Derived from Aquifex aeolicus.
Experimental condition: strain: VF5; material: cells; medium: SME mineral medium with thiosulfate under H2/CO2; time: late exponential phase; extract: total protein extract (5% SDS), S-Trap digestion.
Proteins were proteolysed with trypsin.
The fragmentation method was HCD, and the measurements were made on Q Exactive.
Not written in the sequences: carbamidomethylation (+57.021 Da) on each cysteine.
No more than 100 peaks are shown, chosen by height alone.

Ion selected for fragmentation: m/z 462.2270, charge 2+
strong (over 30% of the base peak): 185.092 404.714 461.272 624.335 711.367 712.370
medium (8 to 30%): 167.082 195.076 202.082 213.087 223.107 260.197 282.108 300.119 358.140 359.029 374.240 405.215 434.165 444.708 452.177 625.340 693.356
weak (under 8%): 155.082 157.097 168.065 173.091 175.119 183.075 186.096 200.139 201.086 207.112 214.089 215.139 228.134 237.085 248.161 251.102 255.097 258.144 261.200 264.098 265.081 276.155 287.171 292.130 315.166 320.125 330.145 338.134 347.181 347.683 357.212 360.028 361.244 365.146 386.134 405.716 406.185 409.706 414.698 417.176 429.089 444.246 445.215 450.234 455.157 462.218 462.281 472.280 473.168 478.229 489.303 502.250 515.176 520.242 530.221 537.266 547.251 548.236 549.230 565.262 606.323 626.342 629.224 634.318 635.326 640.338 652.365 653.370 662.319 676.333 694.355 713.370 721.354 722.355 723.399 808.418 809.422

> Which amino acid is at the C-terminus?
Lysine [K].

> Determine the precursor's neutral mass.
922.439 Da, obtained as 2 × (m/z − 1.00728).

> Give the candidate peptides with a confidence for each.
DPSYSNIK - near certain

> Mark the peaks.
711.367: y6
185.092: a2
404.714: y7++
624.335: y5
712.370: y6 isotope
213.087: b2
405.215: y7++ isotope
195.076: b2-H2O
282.108: b3-H2O
260.197: y2
223.107: int. SY-CO
300.119: b3
625.340: y5 isotope
202.082: int. SN
374.240: y3
693.356: y6-H2O
452.177: int. SYSN
347.181: y6-H2O++
251.102: int. SY
365.146: int. YSN
694.355: y6-H2O isotope
186.096: a2 isotope
357.212: y3-NH3
808.418: y7
444.246: y4-NH3
347.683: y6-H2O++ isotope
713.370: y6 2nd isotope
315.166: int. SNI
549.230: int. PSYSN
405.716: y7++ 2nd isotope
200.139: int. NI-CO
478.229: int. YSNI
261.200: y2 isotope
626.342: y5 2nd isotope
214.089: b2 isotope
606.323: y5-H2O
338.134: int. SYS
228.134: int. NI
320.125: int. SYS-H2O
809.422: y7 isotope
662.319: int. PSYSNI

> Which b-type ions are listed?
b2 and b3.

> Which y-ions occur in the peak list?
y2, y3, y5, y6 and y7.

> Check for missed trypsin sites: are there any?
There are none.

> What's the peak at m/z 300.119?
Assignment for m/z 300.119: b3, i.e. the first 3 residues (DPS), charge 1+.